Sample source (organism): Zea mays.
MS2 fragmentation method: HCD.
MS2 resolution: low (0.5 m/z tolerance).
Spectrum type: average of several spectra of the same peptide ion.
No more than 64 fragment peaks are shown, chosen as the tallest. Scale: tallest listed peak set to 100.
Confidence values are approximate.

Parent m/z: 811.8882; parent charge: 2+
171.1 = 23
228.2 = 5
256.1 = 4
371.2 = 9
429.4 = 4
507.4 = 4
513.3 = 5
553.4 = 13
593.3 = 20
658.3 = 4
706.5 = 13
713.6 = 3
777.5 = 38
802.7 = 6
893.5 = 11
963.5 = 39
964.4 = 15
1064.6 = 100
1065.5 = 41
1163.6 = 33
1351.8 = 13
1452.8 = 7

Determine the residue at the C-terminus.
The residue is arginine (R).

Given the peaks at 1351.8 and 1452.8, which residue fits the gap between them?
Here the gap is 101.0, a match for threonine (T) with its residue mass of 101.0.

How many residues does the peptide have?
It contains 15 residues.

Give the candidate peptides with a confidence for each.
{"AVTTSVTADAIEEC[+57.0215]R": "high"}

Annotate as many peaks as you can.
  1064.6 y9
  1065.5 y9 isotope
  963.5 y8
  777.5 y6
  1163.6 y10
  171.1 b2
  593.3 y4
  964.4 y8 isotope
  706.5 y5
  1351.8 y12
  1452.8 y13
  713.6 b8-H2O